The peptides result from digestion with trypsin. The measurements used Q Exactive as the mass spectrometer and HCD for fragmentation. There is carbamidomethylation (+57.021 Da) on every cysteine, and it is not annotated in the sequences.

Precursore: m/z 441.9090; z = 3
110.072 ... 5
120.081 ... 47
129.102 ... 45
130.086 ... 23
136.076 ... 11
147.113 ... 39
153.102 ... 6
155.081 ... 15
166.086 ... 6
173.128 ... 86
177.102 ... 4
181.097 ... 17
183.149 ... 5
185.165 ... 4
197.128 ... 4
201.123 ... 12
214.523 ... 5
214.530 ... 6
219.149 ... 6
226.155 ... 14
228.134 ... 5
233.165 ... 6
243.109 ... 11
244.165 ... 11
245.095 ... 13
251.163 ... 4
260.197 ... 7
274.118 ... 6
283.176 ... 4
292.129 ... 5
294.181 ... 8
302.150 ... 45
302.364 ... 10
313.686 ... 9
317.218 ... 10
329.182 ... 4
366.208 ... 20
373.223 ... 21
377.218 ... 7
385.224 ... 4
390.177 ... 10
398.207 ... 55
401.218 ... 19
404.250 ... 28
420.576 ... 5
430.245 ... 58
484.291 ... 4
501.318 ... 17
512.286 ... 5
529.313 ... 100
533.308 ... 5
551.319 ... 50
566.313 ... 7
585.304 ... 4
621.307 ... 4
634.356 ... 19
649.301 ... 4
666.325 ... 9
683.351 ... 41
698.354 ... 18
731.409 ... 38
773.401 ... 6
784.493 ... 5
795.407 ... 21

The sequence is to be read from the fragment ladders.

For the precursor at m/z 441.9090 in charge state 3+, the neutral mass is 1322.705 Da.

Starting from water plus a proton (19.018), the y series reads from the C-terminus:
y1 147.113: +128.095 = K
y2 260.197: +113.084 = L/I
y3 317.218: +57.021 = G
y4 404.250: +87.032 = S
y5 551.319: +147.069 = F
y6 698.354: +147.035 = M(+15.99)
y7 795.407: +97.053 = P
Spacing between the final y ion and MH+: 528.31 = an unassigned stretch

b series, N-terminal end first, starting from the mass of a proton (1.007):
b2 226.155: +225.148 = tentatively K + P, order unknown
b3 283.176: +57.021 = G
b4 430.245: +147.069 = F
b5 529.313: +99.068 = V
b7 773.401: +244.088 = tentatively D + E, or M(+15.99) + P, order unknown

The steps fix [gap 225.148]GFVPM(+15.99)FSGLK, where a mass stands for residues that they leave open. Each L may be isoleucine.

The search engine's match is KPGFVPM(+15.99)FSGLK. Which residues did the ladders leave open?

225.148 = KP (calculated 225.148)
The peptide's calculated mass is 1322.706 Da.

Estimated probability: 0.99
Marked peaks:
y1	147.113
y2	260.197
y3	317.218
y4	404.250
y5	551.319
y6	698.354
y7	795.407
y7++	398.207
b2	226.155
b3	283.176
b4	430.245
b5	529.313
b6++	313.686
b7	773.401
y1-H2O	129.102
y1-NH3	130.086
y5-H2O	533.308
y6-CH4SO	634.356
y7-CH4SO	731.409
y7-CH4SO++	366.208
b5-NH3	512.286
a5	501.318
precursor-CH4SO+++	420.576
internal-PG	155.081
internal-VP	197.128
internal-PM(+15.99)	245.095
internal-FSG-H2O	274.118
internal-FSG	292.129
internal-PGF	302.150
internal-PGFV	401.218
internal-PM(+15.99)FSGL	649.301
imm(F)	120.081